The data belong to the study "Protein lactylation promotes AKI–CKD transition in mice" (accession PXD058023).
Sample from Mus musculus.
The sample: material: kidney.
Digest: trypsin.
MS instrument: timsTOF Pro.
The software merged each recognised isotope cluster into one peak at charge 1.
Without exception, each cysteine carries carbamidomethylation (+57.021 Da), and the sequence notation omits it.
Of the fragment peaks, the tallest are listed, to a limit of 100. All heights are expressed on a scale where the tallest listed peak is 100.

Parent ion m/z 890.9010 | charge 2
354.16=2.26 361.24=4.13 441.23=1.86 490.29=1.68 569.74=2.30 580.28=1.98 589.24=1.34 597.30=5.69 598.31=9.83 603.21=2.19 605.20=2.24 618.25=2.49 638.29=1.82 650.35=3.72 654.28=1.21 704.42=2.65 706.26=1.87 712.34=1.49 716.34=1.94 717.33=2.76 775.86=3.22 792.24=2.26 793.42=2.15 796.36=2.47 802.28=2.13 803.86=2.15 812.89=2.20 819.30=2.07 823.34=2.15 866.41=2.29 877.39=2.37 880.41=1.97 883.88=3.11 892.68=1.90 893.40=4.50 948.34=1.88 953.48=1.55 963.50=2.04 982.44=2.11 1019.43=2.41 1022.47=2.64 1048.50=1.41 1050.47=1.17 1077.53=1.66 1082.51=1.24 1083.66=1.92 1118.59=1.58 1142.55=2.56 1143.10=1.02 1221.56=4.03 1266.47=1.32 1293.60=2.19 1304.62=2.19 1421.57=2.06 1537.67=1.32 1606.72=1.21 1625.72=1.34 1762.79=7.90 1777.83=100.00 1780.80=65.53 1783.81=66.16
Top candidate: GVSDEDTDEEK[hydroxyisobutyryl]ETLK
How sure: 40%
Other possibilities: none of these (confidence 60%)
Neutral mass: 1779.787 Da
Assigned peaks: 361.24 is y3, 490.29 is y4, 638.29 is y10-H2O^2, 704.42 is y5, 803.86 is y13-H2O^2, 819.30 is b8, 948.34 is b9, 1077.53 is y8, 1293.60 is y10, 1537.67 is y12, 1606.72 is y13-H2O, 1780.80 is parent